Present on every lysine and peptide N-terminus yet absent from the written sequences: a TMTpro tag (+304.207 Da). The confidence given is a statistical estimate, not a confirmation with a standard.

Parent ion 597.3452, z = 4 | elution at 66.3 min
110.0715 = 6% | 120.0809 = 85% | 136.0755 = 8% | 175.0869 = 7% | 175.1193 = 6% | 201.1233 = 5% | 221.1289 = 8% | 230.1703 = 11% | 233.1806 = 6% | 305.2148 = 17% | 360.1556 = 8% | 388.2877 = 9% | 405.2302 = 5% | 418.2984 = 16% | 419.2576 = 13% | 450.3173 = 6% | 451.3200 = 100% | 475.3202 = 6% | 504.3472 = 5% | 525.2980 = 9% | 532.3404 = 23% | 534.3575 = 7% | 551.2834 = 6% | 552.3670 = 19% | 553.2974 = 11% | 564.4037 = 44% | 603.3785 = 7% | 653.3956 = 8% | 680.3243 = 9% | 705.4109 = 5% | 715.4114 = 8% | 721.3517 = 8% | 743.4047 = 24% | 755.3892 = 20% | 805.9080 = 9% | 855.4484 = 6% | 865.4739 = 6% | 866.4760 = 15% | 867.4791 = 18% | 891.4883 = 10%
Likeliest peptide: MDELQLFRGDTVLLK 0.99
Modifications: only the fixed ones | Formula: C95[13C]14H182N22[15N]4O30S | Monoisotopic mass: 2385.3587 Da | Mass error: -2.9 ppm | Intensity explained: 51% | Backbone bonds with an ion: 8 of 14 | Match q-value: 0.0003 | Protein: Transitional endoplasmic reticulum ATPase (VCP, P55072) | Organism: Homo sapiens
Assigned peaks: immonium F at 120.08; int(TV) at 201.12; tag ion at 305.21; y1 at 451.32; b2 at 551.28; y2 at 564.40; y8++ at 603.38; b3 at 680.32; b10++ at 755.39; b11++ at 805.91; b12++ at 855.45

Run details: The sample comes from Homo sapiens. The sample: strain: LNCaP; material: nuclear lysate. Enzyme: trypsin. MS instrument: Orbitrap Exploris 480 | fragmentation: HCD.